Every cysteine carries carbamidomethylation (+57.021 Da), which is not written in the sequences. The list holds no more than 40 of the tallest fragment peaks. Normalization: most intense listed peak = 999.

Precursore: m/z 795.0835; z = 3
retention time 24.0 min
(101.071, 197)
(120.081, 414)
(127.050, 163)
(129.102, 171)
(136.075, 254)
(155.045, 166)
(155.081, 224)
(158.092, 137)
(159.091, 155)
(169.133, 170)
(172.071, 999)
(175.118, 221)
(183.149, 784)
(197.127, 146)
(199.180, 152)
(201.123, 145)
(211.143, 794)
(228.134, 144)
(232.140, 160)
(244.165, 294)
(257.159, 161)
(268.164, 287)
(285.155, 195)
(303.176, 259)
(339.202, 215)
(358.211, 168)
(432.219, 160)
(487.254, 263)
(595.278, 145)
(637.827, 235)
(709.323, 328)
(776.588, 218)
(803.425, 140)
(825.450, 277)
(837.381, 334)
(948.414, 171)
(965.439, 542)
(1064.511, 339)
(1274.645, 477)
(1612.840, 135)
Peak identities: {"101.071": "immonium Q", "120.081": "immonium F", "136.075": "immonium Y", "155.045": "b(2)-NH3", "155.081": "int(PG)", "158.092": "y(1)-NH3", "172.071": "b(2)", "175.118": "y(1)", "183.149": "int(IP-CO)", "211.143": "int(IP)", "228.134": "int(NI)", "232.140": "y(2)", "257.159": "a(3)", "268.164": "int(PGL)", "285.155": "b(3)", "303.176": "y(3)", "339.202": "int(PGLA)", "358.211": "int(PIF)", "432.219": "y(4)", "487.254": "int(PIFE)", "595.278": "y(5)", "637.827": "y(11)^2+", "709.323": "y(6)", "837.381": "y(7)", "948.414": "y(8)-NH3", "965.439": "y(8)", "1064.511": "y(9)", "1274.645": "y(11)", "1612.840": "y(15)"}
Hits:
#1 GNIPIFEPGLAPLVQQNYEAGR (99%)
Molecular formula: C108H167N29O32
Theoretical neutral mass: 2382.2332 Da
Precursor error: -1.9 ppm
Matched intensity: 81%
Bonds covered: 13 of 21
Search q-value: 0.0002

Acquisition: Digestion protease: trypsin. Setup: Q Exactive HF, HCD.